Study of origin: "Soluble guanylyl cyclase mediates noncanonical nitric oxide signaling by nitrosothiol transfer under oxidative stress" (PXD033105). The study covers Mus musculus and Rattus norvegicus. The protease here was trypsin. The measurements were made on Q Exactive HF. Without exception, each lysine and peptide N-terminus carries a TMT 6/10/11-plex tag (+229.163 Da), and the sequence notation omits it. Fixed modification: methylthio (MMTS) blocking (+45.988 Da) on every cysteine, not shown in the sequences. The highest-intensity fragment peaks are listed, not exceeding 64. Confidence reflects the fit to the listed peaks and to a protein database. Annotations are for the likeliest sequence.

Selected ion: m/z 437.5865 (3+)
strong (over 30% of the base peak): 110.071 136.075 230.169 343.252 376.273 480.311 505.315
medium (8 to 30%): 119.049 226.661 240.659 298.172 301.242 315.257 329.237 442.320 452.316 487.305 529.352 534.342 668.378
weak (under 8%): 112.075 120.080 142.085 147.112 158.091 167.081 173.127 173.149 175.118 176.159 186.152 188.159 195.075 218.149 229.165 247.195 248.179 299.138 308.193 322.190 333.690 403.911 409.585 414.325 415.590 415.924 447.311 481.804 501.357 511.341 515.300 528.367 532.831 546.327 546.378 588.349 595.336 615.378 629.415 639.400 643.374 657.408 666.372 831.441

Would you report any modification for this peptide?
No, none.

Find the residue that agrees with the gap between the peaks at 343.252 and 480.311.
A gap of 137.059 fits histidine (H), residue mass 137.059.

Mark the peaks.
y_1 = 175.118; y_5 = 588.349; y_8 = 831.441; b_1 = 343.252; b_2 = 480.311; b_2++ = 240.659; b_3 = 595.336; b_3++ = 298.172; b_4 = 666.372; b_4++ = 333.690; y_1-NH3 = 158.091; a_1 = 315.257; a_2 = 452.316; immonium H = 110.071; intact tag = 230.169

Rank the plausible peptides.
IHDAGGTVRR [0.95]

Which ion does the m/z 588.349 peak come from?
mz=588.349; ion=y_5; description=the last 5 residues (GTVRR), charge 1+

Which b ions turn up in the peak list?
b1, b2, b3 and b4.